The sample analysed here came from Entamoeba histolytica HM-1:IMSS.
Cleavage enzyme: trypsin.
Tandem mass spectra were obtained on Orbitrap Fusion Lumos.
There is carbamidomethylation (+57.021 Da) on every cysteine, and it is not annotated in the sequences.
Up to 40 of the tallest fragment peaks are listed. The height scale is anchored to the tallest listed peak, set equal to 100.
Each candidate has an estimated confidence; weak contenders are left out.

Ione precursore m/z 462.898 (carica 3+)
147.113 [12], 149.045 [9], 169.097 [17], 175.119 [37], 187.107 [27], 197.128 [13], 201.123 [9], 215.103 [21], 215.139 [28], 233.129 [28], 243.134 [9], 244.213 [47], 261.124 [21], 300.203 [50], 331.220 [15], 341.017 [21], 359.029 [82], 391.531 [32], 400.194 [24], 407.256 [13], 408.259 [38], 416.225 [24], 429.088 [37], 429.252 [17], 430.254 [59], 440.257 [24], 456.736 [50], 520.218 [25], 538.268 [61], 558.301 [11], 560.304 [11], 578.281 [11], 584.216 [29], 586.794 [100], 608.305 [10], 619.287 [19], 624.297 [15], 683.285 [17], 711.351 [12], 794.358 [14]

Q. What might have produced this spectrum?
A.
#1 VDPYISHEDRR (0.99)

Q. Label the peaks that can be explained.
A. 175.119 y1, 187.107 a2, 215.103 b2, 331.220 y2, 391.531 y9+++, 400.194 y6++, 456.736 y7++, 538.268 y8++, 578.281 y9-NH3++, 586.794 y9++